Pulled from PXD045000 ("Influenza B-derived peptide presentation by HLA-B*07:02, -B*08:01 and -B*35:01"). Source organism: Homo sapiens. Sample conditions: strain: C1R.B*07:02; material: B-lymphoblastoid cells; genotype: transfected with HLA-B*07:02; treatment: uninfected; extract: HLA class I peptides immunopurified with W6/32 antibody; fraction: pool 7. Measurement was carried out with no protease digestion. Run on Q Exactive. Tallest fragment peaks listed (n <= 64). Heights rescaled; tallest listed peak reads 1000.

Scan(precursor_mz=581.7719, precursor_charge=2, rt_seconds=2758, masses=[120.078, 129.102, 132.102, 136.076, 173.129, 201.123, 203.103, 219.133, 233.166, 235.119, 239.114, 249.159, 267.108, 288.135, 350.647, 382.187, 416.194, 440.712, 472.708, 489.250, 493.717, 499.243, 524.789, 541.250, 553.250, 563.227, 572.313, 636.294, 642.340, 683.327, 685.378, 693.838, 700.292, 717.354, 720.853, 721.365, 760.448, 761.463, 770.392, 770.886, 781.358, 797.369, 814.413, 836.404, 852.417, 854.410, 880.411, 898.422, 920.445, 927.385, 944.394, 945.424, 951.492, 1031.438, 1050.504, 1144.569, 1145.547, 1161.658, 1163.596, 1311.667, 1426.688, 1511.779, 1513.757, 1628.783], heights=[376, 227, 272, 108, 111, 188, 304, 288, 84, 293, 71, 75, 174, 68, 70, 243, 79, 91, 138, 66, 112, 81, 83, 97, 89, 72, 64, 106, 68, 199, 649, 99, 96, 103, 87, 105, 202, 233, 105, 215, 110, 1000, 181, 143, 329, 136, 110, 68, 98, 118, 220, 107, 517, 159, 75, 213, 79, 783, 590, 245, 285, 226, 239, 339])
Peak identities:
- y1, 132.102
- y2, 219.133
- y7, 781.358
- b3, 382.187
- b6, 683.327
- b7, 797.369
- b8++, 472.708
- b9, 1031.438
- y2-H2O, 201.123
- y7-CH4SO, 717.354
- y8-CH4SO, 854.410
- b8-CH4SO, 880.411
- b8-NH3, 927.385
- int(PGFN), 416.194
- int(PGFNM(+15.99)), 563.227
- Imm-F, 120.078
ID: FPHPGFNM(+15.99)SL, probability 0.99
Molecular formula: C54H75N13O14S
Theoretical neutral mass: 1161.5277 Da
Precursor mass error: +1.3 ppm
Backbone bonds with an ion: 5 of 9
Precursor neutral mass: 1161.529 Da
Residues whose order the peaks leave open: F1-H3, P4-F6